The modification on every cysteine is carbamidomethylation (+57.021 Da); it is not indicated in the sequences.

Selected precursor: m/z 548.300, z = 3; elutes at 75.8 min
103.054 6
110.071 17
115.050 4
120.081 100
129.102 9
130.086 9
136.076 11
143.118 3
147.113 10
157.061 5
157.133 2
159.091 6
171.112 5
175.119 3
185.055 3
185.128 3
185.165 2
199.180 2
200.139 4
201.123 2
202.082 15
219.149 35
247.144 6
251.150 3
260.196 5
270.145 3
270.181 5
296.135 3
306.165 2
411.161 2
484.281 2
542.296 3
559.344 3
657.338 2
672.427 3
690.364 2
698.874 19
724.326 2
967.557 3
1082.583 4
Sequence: FVSNIDGTHLAEVLK
ID confidence: 0.99
Molecular formula: C74H119N19O23
Share of listed intensity explained: 79%
Backbone bonds with an ion: 7 of 14
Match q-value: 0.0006
Neutral mass: 1641.878 Da
Peak identities:
103.054 6 n/a
110.071 17 imm(H)
115.050 4 n/a
120.081 100 imm(F)
129.102 9 y1-H2O
130.086 9 y1-NH3
136.076 11 n/a
143.118 3 n/a
147.113 10 y1
157.061 5 n/a
157.133 2 LA-CO internal
159.091 6 n/a
171.112 5 n/a
175.119 3 n/a
185.055 3 n/a
185.128 3 LA internal
185.165 2 n/a
199.180 2 n/a
200.139 4 n/a
201.123 2 n/a
202.082 15 SN internal
219.149 35 a2
247.144 6 b2
251.150 3 HL internal
260.196 5 y2
270.145 3 n/a
270.181 5 n/a
296.135 3 GTH internal
306.165 2 n/a
411.161 2 DGTH internal
484.281 2 y9^2
542.296 3 p-H2O^3
559.344 3 y5
657.338 2 n/a
672.427 3 y6
690.364 2 y13-NH3^2
698.874 19 y13^2
724.326 2 n/a
967.557 3 y9
1082.583 4 y10

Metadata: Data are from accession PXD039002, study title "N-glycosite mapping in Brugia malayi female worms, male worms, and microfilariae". Sample from Brugia malayi. Sample details: material: microfilariae; time: microfilariae; treatment: PNGase F deglycosylation in 18O water; extract: total tryptic peptides (no enrichment). Peptides were generated by digestion with trypsin. Instrument = Q Exactive; fragmentation = HCD.